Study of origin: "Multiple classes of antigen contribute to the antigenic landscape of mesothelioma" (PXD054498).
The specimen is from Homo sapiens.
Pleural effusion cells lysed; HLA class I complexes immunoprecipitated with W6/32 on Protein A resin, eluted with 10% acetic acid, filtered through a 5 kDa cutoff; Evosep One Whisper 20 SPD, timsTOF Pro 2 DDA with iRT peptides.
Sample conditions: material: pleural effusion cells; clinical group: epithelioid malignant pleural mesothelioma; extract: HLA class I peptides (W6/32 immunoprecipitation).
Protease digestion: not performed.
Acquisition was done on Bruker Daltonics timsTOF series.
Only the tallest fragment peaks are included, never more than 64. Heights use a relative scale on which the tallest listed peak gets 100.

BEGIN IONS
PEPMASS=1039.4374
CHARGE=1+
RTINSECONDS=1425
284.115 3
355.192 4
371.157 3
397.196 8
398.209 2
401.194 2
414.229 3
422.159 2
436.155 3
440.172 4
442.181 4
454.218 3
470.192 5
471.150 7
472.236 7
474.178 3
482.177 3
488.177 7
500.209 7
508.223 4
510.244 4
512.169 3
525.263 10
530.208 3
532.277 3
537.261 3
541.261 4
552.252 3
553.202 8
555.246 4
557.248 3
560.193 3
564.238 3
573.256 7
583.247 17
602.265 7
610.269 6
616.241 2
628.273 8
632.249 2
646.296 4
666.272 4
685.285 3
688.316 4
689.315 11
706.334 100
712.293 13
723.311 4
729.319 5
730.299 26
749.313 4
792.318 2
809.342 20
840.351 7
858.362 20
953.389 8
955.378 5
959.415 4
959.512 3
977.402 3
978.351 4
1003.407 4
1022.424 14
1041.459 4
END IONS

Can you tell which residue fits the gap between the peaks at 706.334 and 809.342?
Subtraction gives 103.008, which matches the residue mass of cysteine (C) (103.009).

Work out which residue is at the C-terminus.
That is tyrosine (Y).

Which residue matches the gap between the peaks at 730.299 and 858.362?
The difference is 128.063, which corresponds to glutamine (Q), residue mass 128.059.

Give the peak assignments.
706.334 = y6; 809.342 = y7; 488.177 = b5; 730.299 = b7; 858.362 = b8; 688.316 = y6-H2O; 689.315 = y6-NH3; 792.318 = y7-NH3; 583.247 = b6-H2O; 712.293 = b7-H2O; 840.351 = b8-H2O; 525.263 = internal PGLEQ

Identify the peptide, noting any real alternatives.
ETCPGLEQY, 99%

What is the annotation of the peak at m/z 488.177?
m/z 488.177 is assigned as b5, that is, the first 5 residues (ETCPG), charge 1+.

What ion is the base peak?
The peak at m/z 706.334 is y6: the last 6 residues (PGLEQY), charge 1+.

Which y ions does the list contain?
y6 and y7.